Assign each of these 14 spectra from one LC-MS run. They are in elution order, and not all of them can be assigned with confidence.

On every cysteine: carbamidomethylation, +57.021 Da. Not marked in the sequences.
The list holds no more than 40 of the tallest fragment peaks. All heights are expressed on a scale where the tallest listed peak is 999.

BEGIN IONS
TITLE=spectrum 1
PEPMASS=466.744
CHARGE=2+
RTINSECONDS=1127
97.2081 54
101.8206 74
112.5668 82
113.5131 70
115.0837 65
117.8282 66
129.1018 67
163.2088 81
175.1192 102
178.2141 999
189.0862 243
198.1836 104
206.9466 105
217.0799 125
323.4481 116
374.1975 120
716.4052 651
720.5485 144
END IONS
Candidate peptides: no confident match

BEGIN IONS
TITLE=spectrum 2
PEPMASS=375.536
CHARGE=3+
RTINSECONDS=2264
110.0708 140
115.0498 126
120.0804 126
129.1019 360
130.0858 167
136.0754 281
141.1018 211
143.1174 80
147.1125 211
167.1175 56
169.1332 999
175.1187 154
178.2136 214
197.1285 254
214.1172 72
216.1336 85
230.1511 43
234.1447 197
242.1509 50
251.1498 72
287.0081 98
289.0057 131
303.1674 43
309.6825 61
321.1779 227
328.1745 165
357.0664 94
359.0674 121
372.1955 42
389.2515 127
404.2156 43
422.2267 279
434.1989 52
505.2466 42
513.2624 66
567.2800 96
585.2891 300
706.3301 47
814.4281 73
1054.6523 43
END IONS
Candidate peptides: no peptide assigned

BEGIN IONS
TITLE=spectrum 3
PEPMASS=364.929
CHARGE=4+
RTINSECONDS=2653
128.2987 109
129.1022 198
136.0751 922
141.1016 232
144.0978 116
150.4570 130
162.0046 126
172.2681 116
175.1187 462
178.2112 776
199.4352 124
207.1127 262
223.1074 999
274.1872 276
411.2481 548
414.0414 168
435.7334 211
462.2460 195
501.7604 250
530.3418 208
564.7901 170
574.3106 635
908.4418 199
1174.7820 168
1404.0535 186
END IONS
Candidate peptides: no reliable match

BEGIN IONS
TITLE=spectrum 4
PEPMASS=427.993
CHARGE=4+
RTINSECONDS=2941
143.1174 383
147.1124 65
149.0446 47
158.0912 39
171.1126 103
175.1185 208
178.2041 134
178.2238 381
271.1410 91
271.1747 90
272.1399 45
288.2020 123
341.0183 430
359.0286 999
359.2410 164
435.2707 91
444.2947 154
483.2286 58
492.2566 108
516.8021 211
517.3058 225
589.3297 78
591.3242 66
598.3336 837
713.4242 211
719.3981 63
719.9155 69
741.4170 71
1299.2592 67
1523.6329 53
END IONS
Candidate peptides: none found

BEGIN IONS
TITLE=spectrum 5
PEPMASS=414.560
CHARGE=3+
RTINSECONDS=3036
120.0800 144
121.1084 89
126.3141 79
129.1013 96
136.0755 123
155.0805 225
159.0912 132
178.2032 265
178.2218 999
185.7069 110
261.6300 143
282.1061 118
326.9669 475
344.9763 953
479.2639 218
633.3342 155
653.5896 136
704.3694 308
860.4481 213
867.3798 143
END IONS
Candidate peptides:
1. GRPAPEVTWTK - 60%
Annotation: 129.1013 -> y1-H2O, 159.0912 -> immonium W, 479.2639 -> b5, 860.4481 -> y7

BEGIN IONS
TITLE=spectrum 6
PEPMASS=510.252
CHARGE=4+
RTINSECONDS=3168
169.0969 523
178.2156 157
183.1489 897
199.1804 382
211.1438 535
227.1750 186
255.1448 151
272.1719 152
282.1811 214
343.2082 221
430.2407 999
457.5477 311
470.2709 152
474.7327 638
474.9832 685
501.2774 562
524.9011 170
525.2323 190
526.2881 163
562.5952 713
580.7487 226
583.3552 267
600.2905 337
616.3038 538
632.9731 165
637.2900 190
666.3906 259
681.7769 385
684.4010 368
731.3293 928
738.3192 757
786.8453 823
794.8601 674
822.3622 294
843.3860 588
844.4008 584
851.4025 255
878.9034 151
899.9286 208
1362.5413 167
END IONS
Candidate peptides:
1. RETPPLEDLAANQSEDPR - 50%
Annotation: 255.1448 -> y2-NH3, 272.1719 -> y2, 731.3293 -> y6

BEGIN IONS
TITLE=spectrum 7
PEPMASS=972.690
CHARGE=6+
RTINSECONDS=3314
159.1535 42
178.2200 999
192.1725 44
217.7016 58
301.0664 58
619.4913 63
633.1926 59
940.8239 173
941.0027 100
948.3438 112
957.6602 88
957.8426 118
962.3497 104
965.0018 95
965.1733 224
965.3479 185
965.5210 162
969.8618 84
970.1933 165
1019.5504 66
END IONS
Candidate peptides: none found

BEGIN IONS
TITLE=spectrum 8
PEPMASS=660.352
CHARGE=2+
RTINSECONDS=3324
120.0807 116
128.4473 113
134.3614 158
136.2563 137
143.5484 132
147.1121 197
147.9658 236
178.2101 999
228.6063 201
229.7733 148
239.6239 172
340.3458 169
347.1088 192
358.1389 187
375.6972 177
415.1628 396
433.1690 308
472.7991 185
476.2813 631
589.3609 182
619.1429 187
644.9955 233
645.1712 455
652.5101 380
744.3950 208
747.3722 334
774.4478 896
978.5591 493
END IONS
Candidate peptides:
1. [Gln->pyro-Glu]-QYTGINAISK[GG]K - 85%
Annotation: 147.1121 -> y1, 358.1389 -> b3-H2O, 415.1628 -> b4-H2O, 433.1690 -> b4, 476.2813 -> y3, 589.3609 -> y4, 774.4478 -> y6

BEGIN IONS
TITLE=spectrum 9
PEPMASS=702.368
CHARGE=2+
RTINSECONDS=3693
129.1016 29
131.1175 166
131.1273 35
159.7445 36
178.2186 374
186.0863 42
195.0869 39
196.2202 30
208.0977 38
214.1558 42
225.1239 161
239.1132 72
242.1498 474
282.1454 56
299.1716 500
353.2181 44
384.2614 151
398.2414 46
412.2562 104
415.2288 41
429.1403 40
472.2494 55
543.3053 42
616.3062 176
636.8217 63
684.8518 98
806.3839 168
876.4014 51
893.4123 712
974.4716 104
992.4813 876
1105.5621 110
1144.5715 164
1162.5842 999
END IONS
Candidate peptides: no peptide assigned

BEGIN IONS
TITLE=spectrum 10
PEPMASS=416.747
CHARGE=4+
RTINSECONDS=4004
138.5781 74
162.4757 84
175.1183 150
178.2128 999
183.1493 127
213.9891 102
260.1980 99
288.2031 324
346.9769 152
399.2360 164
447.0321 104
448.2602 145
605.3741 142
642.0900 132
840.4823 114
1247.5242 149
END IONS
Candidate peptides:
1. REILK[GG]FAQYLLR - 65%
Annotation: 175.1183 -> y1, 288.2031 -> y2, 399.2360 -> b3

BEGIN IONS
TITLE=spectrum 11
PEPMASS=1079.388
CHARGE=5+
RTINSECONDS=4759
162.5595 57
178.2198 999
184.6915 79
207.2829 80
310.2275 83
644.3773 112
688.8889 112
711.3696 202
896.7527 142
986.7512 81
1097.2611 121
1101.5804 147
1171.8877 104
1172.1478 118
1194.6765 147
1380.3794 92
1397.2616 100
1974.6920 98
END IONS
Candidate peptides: none found

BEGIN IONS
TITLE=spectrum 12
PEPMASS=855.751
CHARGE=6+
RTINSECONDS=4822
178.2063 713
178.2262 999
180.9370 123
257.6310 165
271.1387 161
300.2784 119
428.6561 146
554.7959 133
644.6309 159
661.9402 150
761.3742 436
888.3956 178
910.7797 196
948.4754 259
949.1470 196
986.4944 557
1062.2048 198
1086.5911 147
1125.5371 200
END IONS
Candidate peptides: no reliable match

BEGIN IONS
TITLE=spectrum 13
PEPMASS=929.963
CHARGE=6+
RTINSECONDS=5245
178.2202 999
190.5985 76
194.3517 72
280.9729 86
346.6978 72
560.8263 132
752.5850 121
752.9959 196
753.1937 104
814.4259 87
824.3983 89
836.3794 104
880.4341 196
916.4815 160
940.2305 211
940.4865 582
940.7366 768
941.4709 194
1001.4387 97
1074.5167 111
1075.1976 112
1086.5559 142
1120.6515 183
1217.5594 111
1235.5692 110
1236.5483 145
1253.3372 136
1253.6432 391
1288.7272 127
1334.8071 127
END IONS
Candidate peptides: not identified

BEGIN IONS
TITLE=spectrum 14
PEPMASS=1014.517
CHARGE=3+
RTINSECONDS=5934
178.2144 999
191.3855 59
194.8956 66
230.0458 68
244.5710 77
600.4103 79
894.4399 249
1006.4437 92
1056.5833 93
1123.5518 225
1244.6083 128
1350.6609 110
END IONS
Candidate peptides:
1. NLNVEFSLEAERM[Oxidation]THGYYLASRRIR - 55%
Annotation: 600.4103 -> y4, 894.4399 -> b15(2+), 1350.6609 -> y22(2+)

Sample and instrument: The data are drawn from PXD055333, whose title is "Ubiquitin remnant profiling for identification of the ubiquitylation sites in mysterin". Sample species: Homo sapiens. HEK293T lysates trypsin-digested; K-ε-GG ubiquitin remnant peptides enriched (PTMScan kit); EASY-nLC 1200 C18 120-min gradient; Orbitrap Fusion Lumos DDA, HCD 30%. Recorded for this sample: strain: HEK293T; material: cells; genotype: mysterin RING finger and ATPase mutant (H4014N/K2426A/K2775A) overexpression; extract: K-ε-GG ubiquitin remnant peptide enrichment. The peptides result from digestion with trypsin. Mass spectrometer Orbitrap Fusion Lumos, fragmentation HCD.